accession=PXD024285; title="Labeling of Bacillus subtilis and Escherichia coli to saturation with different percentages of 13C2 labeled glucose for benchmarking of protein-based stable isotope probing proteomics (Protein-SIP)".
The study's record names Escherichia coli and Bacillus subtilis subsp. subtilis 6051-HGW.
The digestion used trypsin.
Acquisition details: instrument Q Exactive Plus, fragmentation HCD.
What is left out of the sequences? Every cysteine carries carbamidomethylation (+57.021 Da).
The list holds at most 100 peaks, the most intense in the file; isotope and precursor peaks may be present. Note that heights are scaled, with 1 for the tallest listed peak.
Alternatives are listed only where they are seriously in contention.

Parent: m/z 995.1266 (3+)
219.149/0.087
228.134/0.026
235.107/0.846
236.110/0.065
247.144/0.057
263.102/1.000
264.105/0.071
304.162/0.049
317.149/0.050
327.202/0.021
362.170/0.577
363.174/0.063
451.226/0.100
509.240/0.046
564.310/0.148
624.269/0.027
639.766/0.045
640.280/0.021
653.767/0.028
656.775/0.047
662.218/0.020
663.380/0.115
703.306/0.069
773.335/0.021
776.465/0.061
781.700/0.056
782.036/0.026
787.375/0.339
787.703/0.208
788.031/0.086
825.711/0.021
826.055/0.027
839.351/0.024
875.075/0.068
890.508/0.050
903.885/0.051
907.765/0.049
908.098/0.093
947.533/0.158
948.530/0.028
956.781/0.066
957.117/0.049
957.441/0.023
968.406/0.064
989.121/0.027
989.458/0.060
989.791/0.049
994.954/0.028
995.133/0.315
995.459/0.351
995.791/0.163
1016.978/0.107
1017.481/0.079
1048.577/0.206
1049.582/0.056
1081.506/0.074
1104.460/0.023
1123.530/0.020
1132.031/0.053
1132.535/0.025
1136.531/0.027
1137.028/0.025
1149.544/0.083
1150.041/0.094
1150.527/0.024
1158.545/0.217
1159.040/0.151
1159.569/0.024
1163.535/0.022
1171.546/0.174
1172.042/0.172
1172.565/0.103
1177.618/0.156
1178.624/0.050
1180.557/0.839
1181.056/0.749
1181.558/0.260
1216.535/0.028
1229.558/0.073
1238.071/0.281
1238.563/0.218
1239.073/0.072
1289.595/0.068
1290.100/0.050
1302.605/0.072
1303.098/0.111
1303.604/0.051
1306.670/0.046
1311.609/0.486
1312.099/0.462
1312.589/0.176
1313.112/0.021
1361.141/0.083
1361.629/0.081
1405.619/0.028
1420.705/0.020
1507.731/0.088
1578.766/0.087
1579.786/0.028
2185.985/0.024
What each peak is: none
Best candidate: unknown